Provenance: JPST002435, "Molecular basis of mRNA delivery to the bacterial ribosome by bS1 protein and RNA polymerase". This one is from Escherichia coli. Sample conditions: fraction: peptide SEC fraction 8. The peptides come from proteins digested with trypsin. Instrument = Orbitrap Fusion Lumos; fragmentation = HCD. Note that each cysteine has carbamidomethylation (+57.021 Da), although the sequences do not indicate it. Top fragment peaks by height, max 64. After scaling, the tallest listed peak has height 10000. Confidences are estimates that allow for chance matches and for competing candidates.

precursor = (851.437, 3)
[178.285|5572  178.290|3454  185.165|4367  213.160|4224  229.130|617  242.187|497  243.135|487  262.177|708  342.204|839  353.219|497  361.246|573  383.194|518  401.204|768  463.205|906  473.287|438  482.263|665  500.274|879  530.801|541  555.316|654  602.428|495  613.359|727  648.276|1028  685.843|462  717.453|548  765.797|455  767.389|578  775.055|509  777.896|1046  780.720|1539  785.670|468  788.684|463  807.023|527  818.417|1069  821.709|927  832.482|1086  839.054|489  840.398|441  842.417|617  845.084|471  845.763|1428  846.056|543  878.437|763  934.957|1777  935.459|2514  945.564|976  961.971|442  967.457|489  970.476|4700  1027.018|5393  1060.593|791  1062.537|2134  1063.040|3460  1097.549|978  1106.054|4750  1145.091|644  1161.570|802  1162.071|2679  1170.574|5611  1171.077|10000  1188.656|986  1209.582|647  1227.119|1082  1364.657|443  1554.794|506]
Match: no confident match
Precursor neutral mass: 2551.289 Da